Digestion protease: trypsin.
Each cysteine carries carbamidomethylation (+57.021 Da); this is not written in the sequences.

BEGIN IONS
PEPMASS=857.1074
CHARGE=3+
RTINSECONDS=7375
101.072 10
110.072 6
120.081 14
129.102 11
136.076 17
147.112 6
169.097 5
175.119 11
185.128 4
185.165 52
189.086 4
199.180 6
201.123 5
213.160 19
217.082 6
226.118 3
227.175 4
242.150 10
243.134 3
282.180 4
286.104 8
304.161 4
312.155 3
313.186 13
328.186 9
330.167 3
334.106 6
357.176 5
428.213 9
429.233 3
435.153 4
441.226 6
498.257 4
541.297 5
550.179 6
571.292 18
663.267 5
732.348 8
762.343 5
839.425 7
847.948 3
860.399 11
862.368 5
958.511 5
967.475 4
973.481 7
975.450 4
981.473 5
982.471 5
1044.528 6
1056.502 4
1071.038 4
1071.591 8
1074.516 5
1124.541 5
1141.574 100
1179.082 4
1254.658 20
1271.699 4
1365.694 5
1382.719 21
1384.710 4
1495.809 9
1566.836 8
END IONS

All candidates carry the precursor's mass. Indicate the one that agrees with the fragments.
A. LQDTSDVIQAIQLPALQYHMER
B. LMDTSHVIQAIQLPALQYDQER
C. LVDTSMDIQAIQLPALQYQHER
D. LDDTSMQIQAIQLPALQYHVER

C

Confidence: confident
Assignments:
- 101.072: immonium Q
- 110.072: immonium H
- 136.076: immonium Y
- 169.097: int PA
- 175.119: y1
- 185.128: int AI
- 185.165: a2
- 189.086: int TS
- 213.160: b2
- 217.082: int DT
- 242.150: int IQ
- 282.180: int LPA
- 304.161: y2
- 313.186: int IQA
- 328.186: b3
- 334.106: int SMD
- 357.176: int DIQ
- 428.213: int DIQA
- 429.233: b4
- 435.153: int DTSM
- 441.226: y3
- 498.257: b5-H2O
- 571.292: y9^2
- 732.348: y5
- 762.343: b7
- 847.948: y14^2
- 860.399: y6
- 973.481: y7
- 1044.528: y8
- 1056.502: b10-H2O
- 1071.038: y18^2
- 1074.516: b10
- 1124.541: y9-NH3
- 1141.574: y9
- 1179.082: y20^2
- 1254.658: y10
- 1365.694: y11-NH3
- 1382.719: y11
- 1495.809: y12
- 1566.836: y13